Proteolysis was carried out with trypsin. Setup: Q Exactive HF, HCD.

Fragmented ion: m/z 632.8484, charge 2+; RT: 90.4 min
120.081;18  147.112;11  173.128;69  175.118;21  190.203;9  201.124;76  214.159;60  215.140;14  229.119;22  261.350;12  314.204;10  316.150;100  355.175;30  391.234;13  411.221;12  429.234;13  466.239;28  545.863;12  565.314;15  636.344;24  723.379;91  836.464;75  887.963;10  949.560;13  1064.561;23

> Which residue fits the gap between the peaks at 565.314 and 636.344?
The distance between the peaks is 71.030, which fits the residue mass of alanine (A), 71.037.

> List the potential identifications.
1) SLDILSAVGSFR (confidence 0.99)

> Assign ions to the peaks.
* 175.118 = y1
* 466.239 = y4
* 565.314 = y5
* 636.344 = y6
* 723.379 = y7
* 836.464 = y8
* 949.560 = y9
* 1064.561 = y10
* 201.124 = b2
* 316.150 = b3
* 429.234 = b4
* 411.221 = b4-H2O
* 173.128 = a2
* 229.119 = internal LD
* 120.081 = imm. F